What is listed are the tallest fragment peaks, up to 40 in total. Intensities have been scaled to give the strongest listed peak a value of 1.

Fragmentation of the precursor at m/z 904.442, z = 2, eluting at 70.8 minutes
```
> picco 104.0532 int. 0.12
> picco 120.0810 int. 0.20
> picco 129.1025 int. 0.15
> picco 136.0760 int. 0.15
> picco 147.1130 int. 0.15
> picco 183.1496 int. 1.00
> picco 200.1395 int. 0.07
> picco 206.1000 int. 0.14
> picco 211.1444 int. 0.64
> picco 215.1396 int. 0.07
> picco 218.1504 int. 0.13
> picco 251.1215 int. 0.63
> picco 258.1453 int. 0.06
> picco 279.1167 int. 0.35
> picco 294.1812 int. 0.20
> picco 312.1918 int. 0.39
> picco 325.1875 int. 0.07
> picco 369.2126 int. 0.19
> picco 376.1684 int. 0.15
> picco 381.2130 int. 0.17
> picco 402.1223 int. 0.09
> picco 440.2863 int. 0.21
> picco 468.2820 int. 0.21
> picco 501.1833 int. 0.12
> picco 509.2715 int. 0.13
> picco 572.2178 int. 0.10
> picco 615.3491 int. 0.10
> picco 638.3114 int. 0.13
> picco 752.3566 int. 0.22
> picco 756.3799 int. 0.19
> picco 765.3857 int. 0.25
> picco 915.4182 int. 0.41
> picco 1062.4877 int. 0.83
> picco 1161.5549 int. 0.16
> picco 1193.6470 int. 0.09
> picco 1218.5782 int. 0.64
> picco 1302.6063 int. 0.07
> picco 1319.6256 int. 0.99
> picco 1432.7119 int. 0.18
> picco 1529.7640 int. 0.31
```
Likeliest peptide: MFPLTGVFYNEQYAK
Confidence: 99%
Theoretical neutral mass: 1806.8651 Da
Explained intensity: 92%
Backbone bonds with an ion: 13 of 14
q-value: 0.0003
Protein match: Uncharacterized protein LOC116294986 (LOC116294986, A0A6P8HTI4)
Specificity: one end was not made by the enzyme
Residues the ladder does not order: M1-F2
Annotated peaks: [(147.1130, "y1 +K"), (218.1504, "y2 +A"), (381.2130, "y3 +Y"), (509.2715, "y4 +Q"), (638.3114, "y5 +E"), (752.3566, "y6 +N"), (915.4182, "y7 +Y"), (1062.4877, "y8 +F"), (1161.5549, "y9 +V"), (1218.5782, "y10 +G"), (1319.6256, "y11 +T"), (1432.7119, "y12 +L"), (1529.7640, "y13 +P"), (765.3857, "y13^2"), (279.1167, "b2 +MF"), (376.1684, "b3 +P"), (129.1025, "y1-H2O"), (200.1395, "y2-H2O"), (1302.6063, "y11-NH3"), (756.3799, "y13-H2O^2"), (251.1215, "a2"), (183.1496, "int(PL-CO)"), (211.1444, "int(PL)"), (215.1396, "int(LT)"), (258.1453, "int(TGV)"), (294.1812, "int(PLT-H2O)"), (312.1918, "int(PLT)"), (369.2126, "int(PLTG)"), (468.2820, "int(PLTGV)"), (615.3491, "int(PLTGVF)"), (104.0532, "imm(M)"), (120.0810, "imm(F)"), (136.0760, "imm(Y)")]

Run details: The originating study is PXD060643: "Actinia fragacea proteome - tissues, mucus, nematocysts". Sample species: Actinia fragacea. Enzymatic digestion was performed using trypsin. Acquisition: HCD on Q Exactive HF.